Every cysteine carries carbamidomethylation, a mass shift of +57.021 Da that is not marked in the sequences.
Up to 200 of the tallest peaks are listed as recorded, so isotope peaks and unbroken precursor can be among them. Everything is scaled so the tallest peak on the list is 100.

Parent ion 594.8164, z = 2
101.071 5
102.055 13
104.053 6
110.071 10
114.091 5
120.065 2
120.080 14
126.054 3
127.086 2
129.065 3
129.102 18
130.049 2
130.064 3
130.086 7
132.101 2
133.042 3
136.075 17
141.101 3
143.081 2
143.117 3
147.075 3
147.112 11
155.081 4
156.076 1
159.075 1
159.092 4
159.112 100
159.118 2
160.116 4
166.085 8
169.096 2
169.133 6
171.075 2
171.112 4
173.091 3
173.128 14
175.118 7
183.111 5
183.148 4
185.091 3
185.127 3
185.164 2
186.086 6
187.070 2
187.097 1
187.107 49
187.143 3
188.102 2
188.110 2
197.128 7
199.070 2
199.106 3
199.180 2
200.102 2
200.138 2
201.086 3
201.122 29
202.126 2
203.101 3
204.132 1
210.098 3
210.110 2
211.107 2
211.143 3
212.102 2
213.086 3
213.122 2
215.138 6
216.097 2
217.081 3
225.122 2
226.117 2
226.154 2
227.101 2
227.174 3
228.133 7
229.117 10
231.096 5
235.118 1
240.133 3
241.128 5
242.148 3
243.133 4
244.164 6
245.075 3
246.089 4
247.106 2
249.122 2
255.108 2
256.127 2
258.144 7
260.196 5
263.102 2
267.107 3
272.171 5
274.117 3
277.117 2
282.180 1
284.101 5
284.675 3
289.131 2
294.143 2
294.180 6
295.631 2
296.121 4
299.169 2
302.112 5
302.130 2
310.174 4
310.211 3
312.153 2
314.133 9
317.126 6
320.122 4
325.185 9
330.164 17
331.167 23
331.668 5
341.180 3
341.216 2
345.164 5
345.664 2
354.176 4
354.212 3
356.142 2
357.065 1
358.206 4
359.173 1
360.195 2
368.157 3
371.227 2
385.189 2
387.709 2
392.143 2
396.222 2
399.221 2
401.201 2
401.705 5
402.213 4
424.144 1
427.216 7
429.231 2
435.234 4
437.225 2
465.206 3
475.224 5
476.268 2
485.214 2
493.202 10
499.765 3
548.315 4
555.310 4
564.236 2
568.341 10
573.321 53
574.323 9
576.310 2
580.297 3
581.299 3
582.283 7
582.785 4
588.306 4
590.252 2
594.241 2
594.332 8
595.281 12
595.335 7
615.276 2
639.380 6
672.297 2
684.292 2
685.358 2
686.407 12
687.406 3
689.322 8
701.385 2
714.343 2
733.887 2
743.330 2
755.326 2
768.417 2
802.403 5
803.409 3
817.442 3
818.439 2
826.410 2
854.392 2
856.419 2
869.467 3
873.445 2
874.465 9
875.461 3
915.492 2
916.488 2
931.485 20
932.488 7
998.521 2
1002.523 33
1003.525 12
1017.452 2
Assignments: 147.112 y(1) +K; 260.196 y(2) +L; 476.268 y(4) +SE; 573.321 y(5) +P; 686.407 y(6) +L; 817.442 y(7) +M; 874.465 y(8) +G; 931.485 y(9) +G; 1002.523 y(10) +A; 187.107 b(2) +SV; 258.144 b(3) +A; 129.102 y(1)-18; 130.086 y(1)-17; 371.227 y(3)-18; 555.310 y(5)-18; 169.096 b(2)-18; 240.133 b(3)-18; 354.176 b(5)-18; 485.214 b(6)-18; 159.112 a(2); 186.086 AGG internal; 228.133 VAG internal; 246.089 GGM internal; 296.121 PSE-18 internal; 312.153 SEL-18 internal; 314.133 PSE internal; 317.126 AGGM internal; 330.164 SEL internal; 359.173 GGML internal; 427.216 LPSE internal; 102.055 imm. E; 104.053 imm. M; 160.116 a(2) 13C; 188.110 b(2) 13C; 574.323 y(5) 13C; 687.406 y(6) 13C; 818.439 y(7) 13C; 875.461 y(8) 13C; 932.488 y(9) 13C; 1003.525 y(10) 13C
What it could be: {"SVAGGMLPSELK": "almost certain"}
Modified residues: none
Calculated mass: 1187.6220 Da
Share of listed intensity explained: 44%
Backbone bonds with an ion: 9 of 11
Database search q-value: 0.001
Stretches of unproven order: S1-V2, S9-E10

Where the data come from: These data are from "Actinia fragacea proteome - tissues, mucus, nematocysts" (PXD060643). The biological source of the sample is Actinia fragacea. The sample: extract: SDT buffer protein extract, trypsin digest. The digesting enzyme was trypsin. Instrument and fragmentation method: Q Exactive HF, HCD.